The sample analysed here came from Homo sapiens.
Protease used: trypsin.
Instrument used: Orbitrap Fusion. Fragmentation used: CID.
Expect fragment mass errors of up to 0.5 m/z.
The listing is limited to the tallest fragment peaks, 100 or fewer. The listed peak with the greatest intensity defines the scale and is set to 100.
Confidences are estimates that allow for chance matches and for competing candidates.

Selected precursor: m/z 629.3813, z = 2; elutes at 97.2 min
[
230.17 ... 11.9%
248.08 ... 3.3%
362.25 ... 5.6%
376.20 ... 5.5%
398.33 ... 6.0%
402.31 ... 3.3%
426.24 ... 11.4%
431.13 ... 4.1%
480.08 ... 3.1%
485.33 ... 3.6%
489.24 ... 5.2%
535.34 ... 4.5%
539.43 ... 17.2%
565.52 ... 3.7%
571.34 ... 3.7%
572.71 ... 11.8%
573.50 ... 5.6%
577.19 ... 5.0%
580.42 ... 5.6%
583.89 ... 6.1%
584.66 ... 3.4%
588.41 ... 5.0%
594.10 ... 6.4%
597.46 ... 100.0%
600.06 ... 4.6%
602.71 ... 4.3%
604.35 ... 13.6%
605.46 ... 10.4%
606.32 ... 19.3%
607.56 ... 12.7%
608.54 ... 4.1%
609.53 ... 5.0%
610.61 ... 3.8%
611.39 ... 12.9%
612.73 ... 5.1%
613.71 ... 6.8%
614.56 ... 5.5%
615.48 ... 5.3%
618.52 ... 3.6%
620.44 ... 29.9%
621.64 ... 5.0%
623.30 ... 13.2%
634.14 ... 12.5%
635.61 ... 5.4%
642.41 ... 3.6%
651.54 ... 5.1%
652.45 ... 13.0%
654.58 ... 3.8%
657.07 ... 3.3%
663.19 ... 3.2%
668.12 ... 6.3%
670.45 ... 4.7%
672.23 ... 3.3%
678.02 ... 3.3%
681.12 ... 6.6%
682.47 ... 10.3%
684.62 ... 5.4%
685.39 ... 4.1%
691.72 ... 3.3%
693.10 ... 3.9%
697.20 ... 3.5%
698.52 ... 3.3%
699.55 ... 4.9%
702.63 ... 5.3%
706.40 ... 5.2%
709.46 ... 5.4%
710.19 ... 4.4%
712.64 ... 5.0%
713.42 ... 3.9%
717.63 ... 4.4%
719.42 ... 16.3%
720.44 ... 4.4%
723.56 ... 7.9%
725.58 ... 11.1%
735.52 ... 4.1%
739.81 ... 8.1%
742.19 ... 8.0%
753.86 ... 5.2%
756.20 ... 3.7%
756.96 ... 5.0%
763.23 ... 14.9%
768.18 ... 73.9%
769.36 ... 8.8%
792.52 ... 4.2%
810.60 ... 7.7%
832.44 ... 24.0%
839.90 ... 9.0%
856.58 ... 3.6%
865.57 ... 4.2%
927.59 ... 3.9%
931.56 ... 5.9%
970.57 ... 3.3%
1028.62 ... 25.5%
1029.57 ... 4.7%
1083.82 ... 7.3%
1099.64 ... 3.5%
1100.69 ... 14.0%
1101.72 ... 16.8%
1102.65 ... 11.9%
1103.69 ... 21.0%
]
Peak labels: {"p-H2O++": 620.44, "y7": 832.44, "y5": 606.32, "b3": 539.43, "y6": 719.42, "b4": 652.45, "b2": 426.24, "b5": 723.56, "b6": 810.60, "a2": 398.33, "y8": 931.56, "y4": 535.34, "y6 isotope": 720.44, "b6-H2O": 792.52, "b7": 970.57}
Possible identities:
- [+229.1629]-PVIIASC[+57.0215]LR (99%)
Mods: a TMT 6/10/11-plex tag on the N-terminus and carbamidomethylation on C7 | Calculated monoisotopic mass: 1256.7478 Da | Matched intensity: 20% | Cleavages seen: 7 of 8 | Observed mass: 1256.748 Da | Termini: one end was not made by the enzyme | Order taken from the database: L8-R9